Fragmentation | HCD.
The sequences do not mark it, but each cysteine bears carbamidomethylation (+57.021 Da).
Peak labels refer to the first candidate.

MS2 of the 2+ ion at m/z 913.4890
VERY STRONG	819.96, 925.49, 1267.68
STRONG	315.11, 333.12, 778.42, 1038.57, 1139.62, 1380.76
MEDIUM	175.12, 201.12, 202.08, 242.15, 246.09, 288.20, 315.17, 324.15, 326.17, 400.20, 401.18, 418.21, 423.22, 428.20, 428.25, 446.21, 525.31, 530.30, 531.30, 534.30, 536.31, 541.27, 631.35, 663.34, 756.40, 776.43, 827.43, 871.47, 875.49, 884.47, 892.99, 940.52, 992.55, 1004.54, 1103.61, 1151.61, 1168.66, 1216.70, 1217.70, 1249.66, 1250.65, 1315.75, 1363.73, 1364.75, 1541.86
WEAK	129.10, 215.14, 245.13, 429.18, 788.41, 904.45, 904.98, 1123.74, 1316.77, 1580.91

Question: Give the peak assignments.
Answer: 175.12 y1, 288.20 y2, 530.30 y4, 631.35 y5, 778.42 y6, 925.49 y7, 1038.57 y8, 1139.62 y9, 1267.68 y10, 1380.76 y11, 246.09 b2, 333.12 b3, 446.21 b4, 1249.66 y10-H2O, 1250.65 y10-NH3, 1363.73 y11-NH3, 315.11 b3-H2O, 428.20 b4-H2O, 429.18 b4-NH3, 418.21 a4, 201.12 int. SL, 202.08 int. NS, 215.14 int. TL, 242.15 int. LQ, 315.17 int. NSL, 428.25 int. NSLL

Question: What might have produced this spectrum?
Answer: MNSLLQTLFFTNQLR (confidence 99%)

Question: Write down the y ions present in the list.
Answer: y1, y2, y4, y5, y6, y7, y8, y9, y10 and y11.

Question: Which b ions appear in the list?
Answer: b2, b3 and b4.

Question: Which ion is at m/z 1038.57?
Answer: The annotation at m/z 1038.57 is y8, which stands for the last 8 residues (LFFTNQLR), charge 1+.

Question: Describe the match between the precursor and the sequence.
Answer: Calc. m/z 913.4851, error +4.3 ppm.